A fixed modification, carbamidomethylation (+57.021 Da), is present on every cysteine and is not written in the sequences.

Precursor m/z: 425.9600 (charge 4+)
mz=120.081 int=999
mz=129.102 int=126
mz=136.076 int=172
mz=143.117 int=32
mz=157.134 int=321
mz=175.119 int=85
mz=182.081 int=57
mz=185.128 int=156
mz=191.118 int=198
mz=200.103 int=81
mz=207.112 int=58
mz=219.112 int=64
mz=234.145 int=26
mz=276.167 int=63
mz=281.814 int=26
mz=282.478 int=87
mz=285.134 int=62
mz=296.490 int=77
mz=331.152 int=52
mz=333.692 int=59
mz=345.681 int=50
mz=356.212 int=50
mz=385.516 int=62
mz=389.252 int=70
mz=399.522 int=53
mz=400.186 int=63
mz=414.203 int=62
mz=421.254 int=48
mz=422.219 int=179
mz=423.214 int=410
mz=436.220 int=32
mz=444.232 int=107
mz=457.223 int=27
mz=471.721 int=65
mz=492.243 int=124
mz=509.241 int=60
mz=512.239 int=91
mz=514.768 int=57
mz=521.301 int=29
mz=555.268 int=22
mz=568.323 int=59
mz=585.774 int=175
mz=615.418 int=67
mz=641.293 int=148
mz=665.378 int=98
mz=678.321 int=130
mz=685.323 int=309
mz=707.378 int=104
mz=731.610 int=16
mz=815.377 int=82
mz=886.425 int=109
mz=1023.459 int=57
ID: FALAQFHAHWGSNSK
Reliability: 0.90
Modified residues: none; Molecular formula: C79H109N23O20; Bonds covered: 9 of 14; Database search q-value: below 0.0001; Measured neutral mass: 1699.811 Da; Order taken from the database: F1-A2, A4-Q5, G11-N13, S14-K15
Fragment assignments:
y2 234.145
y5 492.243
y6 678.321
y7 815.377
y8 886.425
y9(2+) 512.239
y10(2+) 585.774
y12(2+) 685.323
y12(3+) 457.223
b2 219.112
y1-H2O 129.102
y6-NH3(2+) 331.152
y11-NH3(2+) 641.293
a2 191.118
AL-CO internal 157.134
AL internal 185.128
AQ internal 200.103
FH internal 285.134
immonium F 120.081

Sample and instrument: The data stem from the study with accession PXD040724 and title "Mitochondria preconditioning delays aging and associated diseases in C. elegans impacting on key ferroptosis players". Biological source: Caenorhabditis elegans. Recorded for this sample: material: whole worms; extract: tryptic digest of worm lysate. Protein digestion was performed with trypsin. Data were collected on Q Exactive.